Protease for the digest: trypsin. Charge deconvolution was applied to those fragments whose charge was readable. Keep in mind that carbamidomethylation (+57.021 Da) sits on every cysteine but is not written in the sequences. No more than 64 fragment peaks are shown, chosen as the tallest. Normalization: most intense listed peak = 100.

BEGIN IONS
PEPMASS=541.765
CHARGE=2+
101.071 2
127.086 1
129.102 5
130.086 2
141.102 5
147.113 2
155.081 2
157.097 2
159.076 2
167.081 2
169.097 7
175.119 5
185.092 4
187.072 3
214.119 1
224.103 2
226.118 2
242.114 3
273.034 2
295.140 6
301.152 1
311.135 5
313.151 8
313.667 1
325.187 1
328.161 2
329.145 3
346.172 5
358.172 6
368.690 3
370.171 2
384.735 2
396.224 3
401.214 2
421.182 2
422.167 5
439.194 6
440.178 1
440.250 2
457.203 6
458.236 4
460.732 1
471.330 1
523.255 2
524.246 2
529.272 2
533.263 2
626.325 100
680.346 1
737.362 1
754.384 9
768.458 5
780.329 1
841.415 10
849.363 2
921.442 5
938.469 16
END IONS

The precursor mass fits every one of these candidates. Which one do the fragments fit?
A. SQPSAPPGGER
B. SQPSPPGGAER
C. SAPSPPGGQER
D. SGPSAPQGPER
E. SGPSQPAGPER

The peptide is SGPSQPAGPER (E). Matching b and y ions: 2 for A, 2 for B, 2 for C, 8 for D and 12 for E.

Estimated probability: 0.99
What each peak is:
immonium Q	101.071
int GP-CO	127.086
int PA-CO	141.102
int GP	155.081
int PS-CO	157.097
int PS-H2O	167.081
int PA	169.097
y1	175.119
int PS	185.092
a3	214.119
b3-H2O	224.103
int QP	226.118
b3	242.114
int PSQ-H2O	295.140
a4	301.152
b4-H2O	311.135
int PSQ	313.151
y6^2	313.667
b4	329.145
y7-H2O^2	368.690
int GPSQ	370.171
y3	401.214
b5-H2O	439.194
b5-NH3	440.178
b5	457.203
y4	458.236
y9-H2O^2	460.732
y5	529.272
y6	626.325
y7-NH3	737.362
y7	754.384
y8	841.415
y9-NH3	921.442
y9	938.469